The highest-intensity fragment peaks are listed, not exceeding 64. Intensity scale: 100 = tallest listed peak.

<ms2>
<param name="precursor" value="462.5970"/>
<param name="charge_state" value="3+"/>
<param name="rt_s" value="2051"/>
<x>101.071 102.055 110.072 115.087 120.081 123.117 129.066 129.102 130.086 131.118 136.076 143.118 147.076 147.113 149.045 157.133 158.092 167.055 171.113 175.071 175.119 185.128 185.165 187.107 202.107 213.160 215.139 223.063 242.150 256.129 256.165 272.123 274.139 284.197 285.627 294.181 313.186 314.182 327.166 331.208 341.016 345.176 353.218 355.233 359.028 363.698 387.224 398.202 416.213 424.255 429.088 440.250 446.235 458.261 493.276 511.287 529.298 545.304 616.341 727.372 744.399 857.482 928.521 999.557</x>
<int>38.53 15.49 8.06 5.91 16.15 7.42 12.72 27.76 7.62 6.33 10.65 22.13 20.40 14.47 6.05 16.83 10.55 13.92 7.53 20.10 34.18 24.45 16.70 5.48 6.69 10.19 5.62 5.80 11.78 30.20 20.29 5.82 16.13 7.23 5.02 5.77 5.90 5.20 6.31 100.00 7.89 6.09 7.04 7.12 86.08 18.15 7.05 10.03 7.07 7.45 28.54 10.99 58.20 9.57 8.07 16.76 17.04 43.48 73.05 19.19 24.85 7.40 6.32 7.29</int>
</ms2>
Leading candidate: SSVIAALQAVDGVR
Posterior probability: 99%
Other possibilities: n/a
Calculated monoisotopic mass: 1384.7674 Da
Precursor error: +1.3 ppm
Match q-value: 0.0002
Source protein: ABC transporter related protein (Cthe_2706, A3DIX6)
Protein positions: 237-250
Taxon: Acetivibrio thermocellus
Measured neutral mass: 1384.769 Da
Peak labels:
175.119,y1
331.208,y3
446.235,y4
545.304,y5
616.341,y6
744.399,y7
857.482,y8
928.521,y9
999.557,y10
175.071,b2
274.139,b3
387.224,b4
458.261,b5
529.298,b6
158.092,y1-NH3
314.182,y3-NH3
727.372,y7-NH3
363.698,y7-H2O++
256.129,b3-H2O
440.250,b5-H2O
511.287,b6-H2O
147.076,a2
143.118,int. AV-CO
157.133,int. IA-CO
171.113,int. AV
185.128,int. IA
185.165,int. VI-CO
187.107,int. SV
213.160,int. VI
242.150,int. LQ
256.165,int. IAA
272.123,int. VDG
284.197,int. VIA
313.186,int. ALQ
355.233,int. VIAA
101.071,Q immonium

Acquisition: Sample details: organism: SEM1b microbial consortium (Ruminiclostridium thermocellum, Coprothermobacter proteolyticus, Methanothermobacter thermautotrophicus and others); material: cells from culture; medium: spruce cellulose medium; time: 13 h. Enzyme: trypsin. These are HCD spectra acquired on Q Exactive.